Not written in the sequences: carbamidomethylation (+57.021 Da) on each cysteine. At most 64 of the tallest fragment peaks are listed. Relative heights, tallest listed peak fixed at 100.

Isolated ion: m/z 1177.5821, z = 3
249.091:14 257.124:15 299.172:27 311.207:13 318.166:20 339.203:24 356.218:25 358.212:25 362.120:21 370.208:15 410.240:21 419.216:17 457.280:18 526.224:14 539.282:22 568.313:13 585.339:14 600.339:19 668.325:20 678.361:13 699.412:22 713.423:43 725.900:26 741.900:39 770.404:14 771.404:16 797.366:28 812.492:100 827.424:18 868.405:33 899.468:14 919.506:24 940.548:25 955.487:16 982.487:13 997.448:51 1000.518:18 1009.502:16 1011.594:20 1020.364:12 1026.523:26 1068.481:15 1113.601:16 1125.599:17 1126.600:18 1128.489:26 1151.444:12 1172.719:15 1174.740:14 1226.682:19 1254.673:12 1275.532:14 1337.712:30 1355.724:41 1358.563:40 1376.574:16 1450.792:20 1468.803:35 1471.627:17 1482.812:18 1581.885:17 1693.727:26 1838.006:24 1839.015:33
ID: LLEPFLVQADQTILGQAPAAVAEEEAEM[+15.9949]MTLGE
Confidence: uncertain, 50%
Next best: LLEPFLVQADQTILGQAPAAVAEEEAEMM[+15.9949]TLGE - outside chance, 35%
Localization is not certain.
Species: Synechocystis sp. | Precursor neutral mass: 3529.724 Da
Fragment assignments under the best match:
318.166 y3 +LGE
419.216 y4 +T
1693.727 y16
356.218 b3 +LLE
600.339 b5 +PF
713.423 b6 +L
812.492 b7 +V
940.548 b8 +Q
1011.594 b9 +A
1254.673 b11 +DQ
1355.724 b12 +T
1468.803 b13 +I
1581.885 b14 +L
1838.006 b17 +GQA
1337.712 b12-H2O
1450.792 b13-H2O
1226.682 a11
257.124 GQA internal
299.172 VQA internal
339.203 PAAV internal
358.212 PFL internal
370.208 LGQA internal
410.240 PAAVA internal
457.280 PFLV internal
539.282 PAAVAE internal
585.339 PFLVQ internal
1839.015 b17 isotope

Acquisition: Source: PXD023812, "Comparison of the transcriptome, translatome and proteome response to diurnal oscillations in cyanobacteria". The sample under study is from Synechocystis sp. PCC 6803 substr. GT-I. Sample conditions: strain: PCC 6803 substrain GT-I; material: cells; medium: BG-11; setting: turbidostat photobioreactor, artificial day-night light regime, 7% CO2. The protease used was trypsin. Fragmentation by HCD; spectra measured on Q Exactive HF.